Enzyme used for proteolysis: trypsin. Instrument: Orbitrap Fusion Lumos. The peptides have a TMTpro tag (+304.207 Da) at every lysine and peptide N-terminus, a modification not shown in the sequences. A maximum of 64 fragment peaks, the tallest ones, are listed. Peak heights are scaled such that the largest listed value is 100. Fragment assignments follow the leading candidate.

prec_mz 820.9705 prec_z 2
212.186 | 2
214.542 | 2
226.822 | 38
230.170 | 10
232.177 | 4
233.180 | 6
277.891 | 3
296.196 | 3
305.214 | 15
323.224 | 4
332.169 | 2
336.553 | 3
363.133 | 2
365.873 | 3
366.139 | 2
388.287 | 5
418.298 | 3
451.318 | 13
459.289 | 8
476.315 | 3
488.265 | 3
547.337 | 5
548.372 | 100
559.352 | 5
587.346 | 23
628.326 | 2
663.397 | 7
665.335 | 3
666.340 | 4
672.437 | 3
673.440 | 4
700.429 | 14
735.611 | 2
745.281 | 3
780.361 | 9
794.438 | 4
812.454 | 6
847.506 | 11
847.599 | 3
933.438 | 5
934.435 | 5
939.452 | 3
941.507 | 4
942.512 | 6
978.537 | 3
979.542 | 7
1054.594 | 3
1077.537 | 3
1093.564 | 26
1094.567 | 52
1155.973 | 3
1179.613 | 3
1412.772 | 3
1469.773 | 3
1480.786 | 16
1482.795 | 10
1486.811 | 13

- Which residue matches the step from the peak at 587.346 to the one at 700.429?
  The gap amounts to 113.083; the matching residue is leucine or isoleucine (L/I) at residue mass 113.084.

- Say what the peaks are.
  y1 +K = 451.32, y2 +P = 548.37, y3 +D = 663.40, y4 +M = 794.44, y5 +F = 941.51, y6 +L = 1054.59, b2 +PG = 459.29, b3 +Q = 587.35, b4 +L = 700.43, b6 +FM = 978.54, b7 +D = 1093.56, a3 = 559.35, a4 = 672.44, parent-17^2 = 812.45, intact tag = 305.21

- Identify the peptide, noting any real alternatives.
  PGQLFMDPK, probability 0.99

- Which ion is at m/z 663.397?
  That's y3 at m/z 663.397, in other words the last 3 residues (DPK), charge 1+.

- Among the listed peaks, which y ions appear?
  y1, y2, y3, y4, y5 and y6.